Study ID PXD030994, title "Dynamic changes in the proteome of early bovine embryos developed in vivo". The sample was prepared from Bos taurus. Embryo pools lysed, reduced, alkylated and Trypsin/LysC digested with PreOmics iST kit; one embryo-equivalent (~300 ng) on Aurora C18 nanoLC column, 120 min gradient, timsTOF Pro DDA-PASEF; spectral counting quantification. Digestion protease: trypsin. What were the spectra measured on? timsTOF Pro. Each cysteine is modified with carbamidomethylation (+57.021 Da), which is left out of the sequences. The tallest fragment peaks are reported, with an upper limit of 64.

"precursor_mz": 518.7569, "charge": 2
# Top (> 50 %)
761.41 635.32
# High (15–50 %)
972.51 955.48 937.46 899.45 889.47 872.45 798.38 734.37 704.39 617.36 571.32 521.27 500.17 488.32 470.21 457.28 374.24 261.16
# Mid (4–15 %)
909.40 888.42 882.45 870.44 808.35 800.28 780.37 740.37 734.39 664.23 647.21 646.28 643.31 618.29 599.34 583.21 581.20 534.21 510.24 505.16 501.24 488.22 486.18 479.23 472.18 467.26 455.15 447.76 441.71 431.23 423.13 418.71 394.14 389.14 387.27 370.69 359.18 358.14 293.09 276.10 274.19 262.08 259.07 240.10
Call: M(ox)QGSETLVR
ID confidence: confident, 99%
Other contenders: none close
Molecular formula: C41H73N13O16S
Theoretical neutral mass: 1035.5019 Da
Bond coverage: 7 of 8
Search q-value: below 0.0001
Protein's organism: Bos taurus
Measured neutral mass: 1035.499 Da
Order taken from the database: V8-R9
Assignments: 761.41: y7 | 872.45: y8-NH3 | 488.32: y4 | 704.39: y6 | 889.47: y8 | 617.36: y5 | 510.24: precursor-NH3++ | 387.27: y3 | 274.19: y2 | 599.34: y5-H2O | 259.07: b2-NH3 | 276.10: b2